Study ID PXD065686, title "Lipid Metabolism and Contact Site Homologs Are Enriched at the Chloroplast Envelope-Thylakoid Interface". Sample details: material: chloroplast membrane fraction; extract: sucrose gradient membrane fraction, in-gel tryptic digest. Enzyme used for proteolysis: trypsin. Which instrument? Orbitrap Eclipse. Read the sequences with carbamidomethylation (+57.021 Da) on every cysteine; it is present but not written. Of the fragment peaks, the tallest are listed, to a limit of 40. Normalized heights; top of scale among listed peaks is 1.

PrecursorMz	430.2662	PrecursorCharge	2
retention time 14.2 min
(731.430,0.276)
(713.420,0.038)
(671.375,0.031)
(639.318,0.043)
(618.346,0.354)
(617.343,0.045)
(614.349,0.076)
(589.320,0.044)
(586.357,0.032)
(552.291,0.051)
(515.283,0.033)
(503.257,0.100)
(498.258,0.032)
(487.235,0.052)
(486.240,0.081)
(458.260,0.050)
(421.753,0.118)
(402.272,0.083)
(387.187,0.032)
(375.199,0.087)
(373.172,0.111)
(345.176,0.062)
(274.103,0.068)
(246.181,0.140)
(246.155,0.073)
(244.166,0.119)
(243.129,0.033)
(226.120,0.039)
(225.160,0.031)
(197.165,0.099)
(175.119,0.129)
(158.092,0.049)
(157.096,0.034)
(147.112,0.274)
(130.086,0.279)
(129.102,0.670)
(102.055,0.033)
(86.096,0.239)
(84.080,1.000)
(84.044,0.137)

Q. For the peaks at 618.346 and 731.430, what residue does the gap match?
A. The interval measures 113.084 and matches leucine or isoleucine (L/I), residue mass 113.084.

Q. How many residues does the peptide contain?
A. Number of residues: 8.

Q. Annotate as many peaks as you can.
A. y1 +K = 147.112 | y2 +V = 246.181 | y4 +GV = 402.272 | y6 +SE = 618.346 | y7 +L = 731.430 | b4 = 458.260 | b5 +G = 515.283 | b6 +V = 614.349 | b7 +V = 713.420 | y1-H2O = 129.102 | y1-NH3 = 130.086 | b2-NH3 = 225.160 | b5-NH3 = 498.258 | a6 = 586.357 | p-NH3++ = 421.753 | int. SEG = 274.103 | int. SEGV = 373.172 | int. LSEG = 387.187 | imm E-H2O = 84.044 | imm K-NH3 = 84.080 | imm L/I = 86.096 | imm E = 102.055

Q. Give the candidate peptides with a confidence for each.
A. KLSEGVVK [almost certain, 99%]